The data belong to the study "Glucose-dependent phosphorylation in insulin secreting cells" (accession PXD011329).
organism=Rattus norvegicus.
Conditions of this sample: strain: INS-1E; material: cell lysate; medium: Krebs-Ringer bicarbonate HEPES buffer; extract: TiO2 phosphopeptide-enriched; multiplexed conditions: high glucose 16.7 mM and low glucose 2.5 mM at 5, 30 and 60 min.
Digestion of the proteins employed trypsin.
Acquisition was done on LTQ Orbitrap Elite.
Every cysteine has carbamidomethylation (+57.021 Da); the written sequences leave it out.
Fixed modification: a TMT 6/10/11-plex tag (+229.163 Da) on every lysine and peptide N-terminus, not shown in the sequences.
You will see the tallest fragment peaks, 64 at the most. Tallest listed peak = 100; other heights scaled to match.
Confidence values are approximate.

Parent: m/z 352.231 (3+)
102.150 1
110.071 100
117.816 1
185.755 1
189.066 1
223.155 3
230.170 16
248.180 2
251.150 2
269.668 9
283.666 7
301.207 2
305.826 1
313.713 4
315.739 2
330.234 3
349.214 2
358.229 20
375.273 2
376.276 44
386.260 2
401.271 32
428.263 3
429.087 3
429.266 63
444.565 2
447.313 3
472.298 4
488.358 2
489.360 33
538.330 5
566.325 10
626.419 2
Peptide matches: {"AGLRPRR": "80%"}
Neutral mass: 1053.671 Da
Peak labels:
102.150 1 n/a
110.071 100 n/a
117.816 1 n/a
185.755 1 n/a
189.066 1 n/a
223.155 3 n/a
230.170 16 whole tag
248.180 2 n/a
251.150 2 n/a
269.668 9 n/a
283.666 7 n/a
301.207 2 b1
305.826 1 n/a
313.713 4 n/a
315.739 2 n/a
330.234 3 a2
349.214 2 n/a
358.229 20 b2
375.273 2 n/a
376.276 44 n/a
386.260 2 n/a
401.271 32 n/a
428.263 3 n/a
429.087 3 n/a
429.266 63 n/a
444.565 2 n/a
447.313 3 n/a
472.298 4 n/a
488.358 2 n/a
489.360 33 n/a
538.330 5 n/a
566.325 10 n/a
626.419 2 n/a